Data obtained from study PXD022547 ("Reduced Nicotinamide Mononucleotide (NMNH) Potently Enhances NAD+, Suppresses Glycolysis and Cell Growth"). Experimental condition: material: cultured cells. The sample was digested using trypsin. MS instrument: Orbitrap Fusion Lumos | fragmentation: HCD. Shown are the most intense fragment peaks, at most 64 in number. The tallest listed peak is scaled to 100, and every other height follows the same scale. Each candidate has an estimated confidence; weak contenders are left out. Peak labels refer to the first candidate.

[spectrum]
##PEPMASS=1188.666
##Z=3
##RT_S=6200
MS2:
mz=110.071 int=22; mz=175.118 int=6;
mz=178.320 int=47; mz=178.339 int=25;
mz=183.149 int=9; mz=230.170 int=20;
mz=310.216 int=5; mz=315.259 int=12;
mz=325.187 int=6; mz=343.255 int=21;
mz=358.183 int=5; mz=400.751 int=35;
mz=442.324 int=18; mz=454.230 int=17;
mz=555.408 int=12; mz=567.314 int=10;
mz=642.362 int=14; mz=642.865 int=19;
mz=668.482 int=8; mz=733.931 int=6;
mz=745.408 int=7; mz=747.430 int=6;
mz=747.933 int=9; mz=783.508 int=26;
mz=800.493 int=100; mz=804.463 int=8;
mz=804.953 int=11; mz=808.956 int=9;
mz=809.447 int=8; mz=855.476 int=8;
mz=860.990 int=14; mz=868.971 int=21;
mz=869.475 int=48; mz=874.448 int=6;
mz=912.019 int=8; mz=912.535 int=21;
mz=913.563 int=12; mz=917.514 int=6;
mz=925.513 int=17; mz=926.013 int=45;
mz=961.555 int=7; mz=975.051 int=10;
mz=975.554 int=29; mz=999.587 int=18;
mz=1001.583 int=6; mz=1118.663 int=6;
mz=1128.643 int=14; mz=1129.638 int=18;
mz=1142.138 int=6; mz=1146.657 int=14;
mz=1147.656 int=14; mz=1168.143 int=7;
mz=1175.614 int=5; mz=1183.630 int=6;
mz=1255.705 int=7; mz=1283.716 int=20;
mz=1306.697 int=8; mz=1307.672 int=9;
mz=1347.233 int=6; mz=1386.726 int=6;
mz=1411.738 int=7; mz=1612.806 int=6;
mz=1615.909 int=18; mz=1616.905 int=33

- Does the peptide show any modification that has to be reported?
  Yes, the peptide is modified: a TMT 6/10/11-plex tag on the N-terminus and a TMT 6/10/11-plex tag on K24.

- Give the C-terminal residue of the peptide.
  Arginine [R].

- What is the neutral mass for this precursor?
  3562.976 Da, found by subtracting 1.00728 from the m/z and multiplying the difference by 3.

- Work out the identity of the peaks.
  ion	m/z
imm H	110.071
y1	175.118
intact tag	230.170
a1	315.259
PLN internal	325.187
b1	343.255
y5++	400.751
b2	442.324
PLNE internal	454.230
b3	555.408
PLNEL internal	567.314
b9++	642.362
b9++ isotope	642.865
b4	668.482
b11++	747.430
b11++ isotope	747.933
b5	783.508
y5	800.493
b12++	804.463
b13++	868.971
b14++	925.513
b15++	975.051
b7	999.587
a8	1118.663
b8-H2O	1128.643
b18++	1129.638
b8	1146.657
b8 isotope	1147.656
b9	1283.716
y9	1306.697
y12	1615.909
y12 isotope	1616.905

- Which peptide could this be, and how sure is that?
  (tmt)-IVLLDESFHPLNELVPLVYVEDPK(tmt)GNR, firm